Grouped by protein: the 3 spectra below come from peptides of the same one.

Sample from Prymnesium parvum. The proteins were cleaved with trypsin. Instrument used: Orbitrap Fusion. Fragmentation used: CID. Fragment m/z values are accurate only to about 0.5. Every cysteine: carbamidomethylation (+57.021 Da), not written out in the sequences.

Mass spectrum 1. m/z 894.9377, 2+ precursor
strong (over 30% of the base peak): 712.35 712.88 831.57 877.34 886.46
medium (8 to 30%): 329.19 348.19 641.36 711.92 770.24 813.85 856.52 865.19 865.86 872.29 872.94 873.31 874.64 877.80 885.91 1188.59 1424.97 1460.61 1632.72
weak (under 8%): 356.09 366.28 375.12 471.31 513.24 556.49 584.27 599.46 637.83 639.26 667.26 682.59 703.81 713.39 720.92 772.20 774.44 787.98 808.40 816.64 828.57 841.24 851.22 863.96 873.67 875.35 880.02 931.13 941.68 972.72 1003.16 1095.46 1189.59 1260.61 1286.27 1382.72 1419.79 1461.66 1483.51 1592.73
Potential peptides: {"HIDFATTSPYGGGRPGR": "99%"}
Assigned peaks: 329.19 (y3) | 348.19 (b3-H2O) | 366.28 (b3) | 513.24 (b4) | 584.27 (b5) | 599.46 (y6) | 667.26 (b6-H2O) | 712.35 (y14++) | 770.24 (y15++ or b15-H2O++) | 873.31 (b8) | 885.91 (p-H2O++) | 1188.59 (y12-NH3) | 1189.59 (y12-NH3 iso1) | 1460.61 (b14) | 1461.66 (b14 iso1)

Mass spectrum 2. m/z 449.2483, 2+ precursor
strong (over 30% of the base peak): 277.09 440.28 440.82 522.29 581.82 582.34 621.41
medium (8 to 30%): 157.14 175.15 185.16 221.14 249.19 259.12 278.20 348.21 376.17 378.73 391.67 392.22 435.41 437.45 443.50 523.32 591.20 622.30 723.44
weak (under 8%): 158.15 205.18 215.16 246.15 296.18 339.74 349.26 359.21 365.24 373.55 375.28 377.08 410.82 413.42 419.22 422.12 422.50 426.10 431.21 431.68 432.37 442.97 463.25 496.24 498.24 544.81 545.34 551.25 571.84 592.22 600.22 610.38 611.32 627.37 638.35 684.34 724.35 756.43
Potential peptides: {"[Acetyl]-PHVSFLR": "99%"}
Assigned peaks: 157.14 (y1-H2O) | 175.15 (y1) | 249.19 (a2) | 259.12 (b2-H2O) | 277.09 (b2) | 348.21 (a3) | 376.17 (b3) | 377.08 (b3 iso1) | 435.41 (y3) | 440.28 (p-H2O++) | 463.25 (b4) | 522.29 (y4) | 523.32 (y4 iso1) | 610.38 (b5) | 611.32 (b5 iso1) | 621.41 (y5) | 622.30 (y5 iso1) | 723.44 (b6) | 724.35 (b6 iso1)

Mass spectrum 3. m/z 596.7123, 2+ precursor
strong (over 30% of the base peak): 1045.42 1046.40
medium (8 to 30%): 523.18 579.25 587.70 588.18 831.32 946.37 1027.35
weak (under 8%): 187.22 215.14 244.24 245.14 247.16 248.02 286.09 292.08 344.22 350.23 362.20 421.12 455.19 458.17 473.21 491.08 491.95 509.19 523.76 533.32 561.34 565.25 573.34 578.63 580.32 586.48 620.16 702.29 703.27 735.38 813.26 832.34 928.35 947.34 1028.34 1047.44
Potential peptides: {"GGGGGGDDEEDVE": "99%"}
Assigned peaks: 247.16 (y2) | 362.20 (y3) | 458.17 (b7) | 573.34 (b8) | 587.70 (p-H2O++) | 702.29 (b9) | 703.27 (b9 iso1) | 831.32 (b10) | 928.35 (b11-H2O) | 946.37 (b11) | 947.34 (b11 iso1) | 1027.35 (b12-H2O) | 1028.34 (b12-H2O iso1) | 1045.42 (b12) | 1046.40 (b12 iso1)

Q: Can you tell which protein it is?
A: 40S ribosomal protein S9 (AB1Y20_003902, A0AB34J926).

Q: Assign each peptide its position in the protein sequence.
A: PHVSFLR (2-8), HIDFATTSPYGGGRPGR (157-173), GGGGGGDDEEDVE (183-195).

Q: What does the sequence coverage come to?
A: In residues: 37 of 195, or 19%.